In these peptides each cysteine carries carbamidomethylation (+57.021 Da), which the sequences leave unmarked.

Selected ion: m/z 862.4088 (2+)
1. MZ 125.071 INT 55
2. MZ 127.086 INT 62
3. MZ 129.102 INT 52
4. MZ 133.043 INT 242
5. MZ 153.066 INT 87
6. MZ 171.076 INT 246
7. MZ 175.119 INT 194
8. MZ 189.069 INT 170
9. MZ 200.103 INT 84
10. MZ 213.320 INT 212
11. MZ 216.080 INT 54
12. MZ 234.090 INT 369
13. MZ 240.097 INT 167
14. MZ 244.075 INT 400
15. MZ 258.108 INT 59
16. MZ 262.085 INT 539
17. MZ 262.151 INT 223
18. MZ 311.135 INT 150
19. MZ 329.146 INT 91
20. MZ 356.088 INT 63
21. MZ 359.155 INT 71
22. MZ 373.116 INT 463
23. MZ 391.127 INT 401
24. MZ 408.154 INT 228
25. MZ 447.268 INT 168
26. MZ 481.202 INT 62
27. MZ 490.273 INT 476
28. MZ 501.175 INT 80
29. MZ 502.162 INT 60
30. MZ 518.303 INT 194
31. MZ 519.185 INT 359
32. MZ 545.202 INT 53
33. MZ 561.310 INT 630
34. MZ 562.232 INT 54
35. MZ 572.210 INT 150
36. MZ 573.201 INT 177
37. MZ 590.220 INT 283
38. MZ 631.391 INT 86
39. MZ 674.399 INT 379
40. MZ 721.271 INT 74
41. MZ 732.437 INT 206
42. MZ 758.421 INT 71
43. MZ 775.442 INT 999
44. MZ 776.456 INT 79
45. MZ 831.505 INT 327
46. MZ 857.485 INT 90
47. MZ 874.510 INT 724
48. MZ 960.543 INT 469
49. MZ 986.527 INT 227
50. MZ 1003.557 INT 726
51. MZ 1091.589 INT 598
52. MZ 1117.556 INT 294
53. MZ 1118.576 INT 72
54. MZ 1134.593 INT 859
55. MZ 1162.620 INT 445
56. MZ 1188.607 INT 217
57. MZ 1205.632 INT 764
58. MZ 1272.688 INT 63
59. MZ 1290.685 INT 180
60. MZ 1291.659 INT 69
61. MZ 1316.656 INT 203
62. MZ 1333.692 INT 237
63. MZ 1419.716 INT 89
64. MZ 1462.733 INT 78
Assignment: CTEQAMEVTLAGK[+43.0058]SR
Est. probability: 90%
Modified residues: carbamylation on K13; Chemical formula: C68H118N22O26S2; Matched intensity: 71%; Backbone bonds with an ion: 12 of 14; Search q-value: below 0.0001; Observed mass: 1722.803 Da; Stretches of unproven order: C1-T2, G12-K13
Identified fragments:
| m/z | ion |
|---|---|
| 775.442 | y7 |
| 1134.593 | y10 |
| 1205.632 | y11 |
| 1003.557 | y9 |
| 874.510 | y8 |
| 561.310 | y5 |
| 262.085 | b2 |
| 490.273 | y4 |
| 373.116 | b3-H2O |
| 391.127 | b3 |
| 244.075 | b2-H2O |
| 674.399 | y6 |
| 234.090 | a2 |
| 519.185 | b4 |
| 590.220 | b5 |
| 133.043 | a1 |
| 1333.692 | y12 |
| 986.527 | y9-NH3 |
| 262.151 | y2 |
| 1188.607 | y11-NH3 |
| 1316.656 | y12-NH3 |
| 175.119 | y1 |
| 573.201 | b5-NH3 |
| 240.097 | int(EQ-H2O) |
| 311.135 | int(EQA-H2O) |
| 572.210 | b5-H2O |
| 329.146 | int(EQA) |
| 857.485 | y8-NH3 |
| 200.103 | int(QA) |
| 501.175 | b4-H2O |
| 1462.733 | y13 |
| 721.271 | b6 |
| 359.155 | int(TEQ) |
| 758.421 | y7-NH3 |
| 502.162 | b4-NH3 |
| 258.108 | int(EQ) |
| 562.232 | a5 |

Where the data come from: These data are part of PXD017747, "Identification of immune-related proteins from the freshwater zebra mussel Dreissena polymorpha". The sample analysed here came from Dreissena polymorpha. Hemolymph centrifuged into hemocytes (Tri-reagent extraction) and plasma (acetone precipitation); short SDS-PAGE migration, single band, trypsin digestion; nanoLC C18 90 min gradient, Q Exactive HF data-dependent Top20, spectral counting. Proteolysis was carried out with trypsin. The instrument was Q Exactive HF.